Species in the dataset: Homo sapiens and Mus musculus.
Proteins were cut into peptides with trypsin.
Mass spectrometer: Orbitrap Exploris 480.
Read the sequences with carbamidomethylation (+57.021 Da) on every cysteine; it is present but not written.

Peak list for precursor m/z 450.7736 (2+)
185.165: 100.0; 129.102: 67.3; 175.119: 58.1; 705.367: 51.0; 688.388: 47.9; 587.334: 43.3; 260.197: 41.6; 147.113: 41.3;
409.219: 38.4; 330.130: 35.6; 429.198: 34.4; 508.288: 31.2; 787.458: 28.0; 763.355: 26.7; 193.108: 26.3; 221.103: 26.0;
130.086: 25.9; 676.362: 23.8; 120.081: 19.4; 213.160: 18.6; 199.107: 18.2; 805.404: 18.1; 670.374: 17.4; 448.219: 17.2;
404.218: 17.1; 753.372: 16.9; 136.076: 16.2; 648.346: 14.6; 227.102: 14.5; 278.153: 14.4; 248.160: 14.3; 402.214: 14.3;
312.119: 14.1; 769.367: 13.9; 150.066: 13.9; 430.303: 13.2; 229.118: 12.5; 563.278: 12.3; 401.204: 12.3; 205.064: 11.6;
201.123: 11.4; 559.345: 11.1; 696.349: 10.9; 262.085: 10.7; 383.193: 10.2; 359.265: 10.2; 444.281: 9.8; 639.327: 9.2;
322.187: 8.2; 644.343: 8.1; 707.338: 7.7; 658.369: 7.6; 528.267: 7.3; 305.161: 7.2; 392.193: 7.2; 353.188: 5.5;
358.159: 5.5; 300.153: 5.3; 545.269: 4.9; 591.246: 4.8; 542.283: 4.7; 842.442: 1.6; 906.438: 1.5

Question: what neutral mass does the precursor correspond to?
899.533 Da [(m/z − 1.00728) × 2].

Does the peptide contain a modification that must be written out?
No, there is none to report.

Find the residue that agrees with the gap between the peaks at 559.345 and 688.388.
A difference of 129.043 is observed; it matches glutamate (E), residue mass 129.043.

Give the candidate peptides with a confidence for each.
{"IVEEAVLK": "99%"}

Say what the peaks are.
[(129.10, "y(1)-H2O"), (130.09, "y(1)-NH3"), (147.11, "y(1)"), (185.17, "a(2)"), (213.16, "b(2)"), (260.20, "y(2)"), (300.15, "internal EAV"), (312.12, "internal EEA-H2O"), (330.13, "internal EEA"), (358.16, "internal VEE"), (359.27, "y(3)"), (429.20, "internal VEEA"), (430.30, "y(4)"), (542.28, "b(5)"), (559.35, "y(5)"), (670.37, "y(6)-H2O"), (688.39, "y(6)"), (787.46, "y(7)")]
Probably mixed in: M(+15.99)GGMVSFR/2 at m/z 450.71, with y(1) 175.12, b(2) 205.06, b(3) 262.09, y(2) 322.19, y(3) 409.22, y(4) 508.29, y(5) 639.33, y(6) 696.35, y(7) 753.37